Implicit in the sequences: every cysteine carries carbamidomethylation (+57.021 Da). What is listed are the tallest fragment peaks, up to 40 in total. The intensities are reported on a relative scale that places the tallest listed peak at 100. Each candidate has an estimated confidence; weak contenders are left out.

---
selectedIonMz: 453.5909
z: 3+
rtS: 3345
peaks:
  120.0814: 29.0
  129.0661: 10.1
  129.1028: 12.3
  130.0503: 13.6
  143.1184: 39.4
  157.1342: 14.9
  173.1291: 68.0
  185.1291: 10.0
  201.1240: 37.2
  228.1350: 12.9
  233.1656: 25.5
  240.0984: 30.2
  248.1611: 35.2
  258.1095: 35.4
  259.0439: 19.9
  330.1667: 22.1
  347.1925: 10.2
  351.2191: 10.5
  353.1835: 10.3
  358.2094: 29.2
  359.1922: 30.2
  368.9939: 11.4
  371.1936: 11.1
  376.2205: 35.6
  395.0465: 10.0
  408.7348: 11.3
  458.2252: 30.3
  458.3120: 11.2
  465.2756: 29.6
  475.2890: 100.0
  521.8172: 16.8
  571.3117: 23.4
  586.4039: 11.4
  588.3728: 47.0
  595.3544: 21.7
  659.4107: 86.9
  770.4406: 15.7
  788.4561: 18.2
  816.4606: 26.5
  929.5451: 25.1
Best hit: SLEQLEALVQTK - 99%
Elemental formula: C59H103N15O21 | Precursor mass error: +4.1 ppm | Matched intensity: 68% | Bonds covered: 9 of 11 | Precursor neutral mass: 1357.751 Da
Ions assigned: 248.16 [y2] | 376.22 [y3] | 475.29 [y4] | 588.37 [y5] | 659.41 [y6] | 788.46 [y7] | 201.12 [b2] | 330.17 [b3] | 458.23 [b4] | 571.31 [b5] | 129.10 [y1-H2O] | 358.21 [y3-H2O] | 359.19 [y3-NH3] | 770.44 [y7-H2O] | 173.13 [a2] | 157.13 [AL-CO internal] | 185.13 [AL internal] | 228.14 [VQ internal] | 240.10 [EQ-H2O internal] | 258.11 [EQ internal] | 353.18 [LEQ-H2O internal] | 371.19 [LEQ internal]

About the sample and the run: Organism: Homo sapiens. Fragmentation type: HCD.